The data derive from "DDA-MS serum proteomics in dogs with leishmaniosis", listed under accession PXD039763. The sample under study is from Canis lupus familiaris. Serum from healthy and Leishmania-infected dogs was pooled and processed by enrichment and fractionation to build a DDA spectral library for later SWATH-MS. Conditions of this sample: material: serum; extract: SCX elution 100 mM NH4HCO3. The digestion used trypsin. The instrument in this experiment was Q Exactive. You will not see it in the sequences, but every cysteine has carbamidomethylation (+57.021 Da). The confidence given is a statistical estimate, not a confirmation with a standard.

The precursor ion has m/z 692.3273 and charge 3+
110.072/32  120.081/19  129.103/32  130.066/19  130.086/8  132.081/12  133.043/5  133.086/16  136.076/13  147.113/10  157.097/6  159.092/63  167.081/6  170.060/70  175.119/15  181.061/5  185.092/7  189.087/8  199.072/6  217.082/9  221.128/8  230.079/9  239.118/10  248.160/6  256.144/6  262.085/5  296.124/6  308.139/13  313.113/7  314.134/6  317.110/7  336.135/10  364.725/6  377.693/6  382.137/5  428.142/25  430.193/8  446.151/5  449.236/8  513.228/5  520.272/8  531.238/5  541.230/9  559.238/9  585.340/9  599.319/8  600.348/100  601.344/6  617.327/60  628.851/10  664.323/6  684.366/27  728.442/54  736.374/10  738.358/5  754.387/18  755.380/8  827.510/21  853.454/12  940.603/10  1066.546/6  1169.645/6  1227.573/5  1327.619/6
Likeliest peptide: WPSETFTCNVVHPASNTK, 0.99
Molecular formula: C91H135N25O29S
Theoretical neutral mass: 2073.9578 Da
Bonds covered: 8 of 17
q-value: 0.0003
Measured neutral mass: 2073.960 Da
Residues whose order the peaks leave open: W1-F6, T7-V10, S15-N16
Fragment assignments:
- 159.092: imm. W
- 617.327: y6+
- 110.072: imm. H
- 129.103: y1-H2O+
- 120.081: imm. F
- 754.387: y7+
- 853.454: y8+
- 147.113: y1+
- 736.374: y7-H2O+
- 599.319: y6-H2O+
- 130.086: y1-NH3+
- 449.236: y4+
- 520.272: y5+
- 296.124: PSE-H2O internal
- 248.160: y2+
- 664.323: y12++
- 314.134: PSE internal
- 256.144: a2+
- 377.693: y7++
- 133.043: imm. C(cam)